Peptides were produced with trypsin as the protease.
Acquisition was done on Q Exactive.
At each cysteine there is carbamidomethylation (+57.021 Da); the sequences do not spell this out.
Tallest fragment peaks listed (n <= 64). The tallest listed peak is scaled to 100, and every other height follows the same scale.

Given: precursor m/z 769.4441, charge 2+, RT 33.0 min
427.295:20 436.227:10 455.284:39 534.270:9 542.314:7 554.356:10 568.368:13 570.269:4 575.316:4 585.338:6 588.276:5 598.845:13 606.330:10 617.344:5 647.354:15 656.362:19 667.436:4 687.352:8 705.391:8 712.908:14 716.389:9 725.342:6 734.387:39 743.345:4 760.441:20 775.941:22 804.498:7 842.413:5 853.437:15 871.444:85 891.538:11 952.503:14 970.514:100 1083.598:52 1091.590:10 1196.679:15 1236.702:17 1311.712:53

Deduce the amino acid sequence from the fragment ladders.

The precursor has m/z 769.4441 and charge 2+, which gives a neutral mass of 1536.874 Da.

The y series is read from the C-terminus and starts from water plus a proton (19.018):
y 534.270: +515.252 = an open gap
y 647.354: +113.084 = L/I
y 734.387: +87.033 = S
y 871.444: +137.057 = H
y 970.514: +99.070 = V
y 1083.598: +113.084 = L/I
y 1196.679: +113.081 = L/I
y 1311.712: +115.033 = D
From the final y ion to the full peptide (MH+): 226.17 = a mass that would fit L/I + L/I

b series, reading in from the N-terminus, initial value a proton (1.007):
b 455.284: +454.277 = an open gap
b 568.368: +113.084 = L/I
b 667.436: +99.068 = V
b 804.498: +137.062 = H
b 891.538: +87.040 = S

Partial sequence: <226.17>DLLVHSL<515.252>. Mass does not tell L from I, so L stands for either.

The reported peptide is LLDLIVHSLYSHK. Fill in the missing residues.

226.17 = LL (calculated 226.168)
515.252 = YSHK (calculated 515.249)
Its calculated mass is 1536.866 Da, and the precursor gives 1536.874.

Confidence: 99%
What each peak is:
- y8+, 970.514
- y7+, 871.444
- y11+, 1311.712
- y9+, 1083.598
- y6+, 734.387
- b4+, 455.284
- p-H2O++, 760.441
- a4+, 427.295
- y11++, 656.362
- b11-H2O+, 1236.702
- y7-H2O+, 853.437
- y10+, 1196.679
- y5+, 647.354
- y8-H2O+, 952.503
- y12++, 712.908
- y10++, 598.845
- b5+, 568.368
- b8+, 891.538
- y7++, 436.227
- y4+, 534.270
- b7+, 804.498
- b6+, 667.436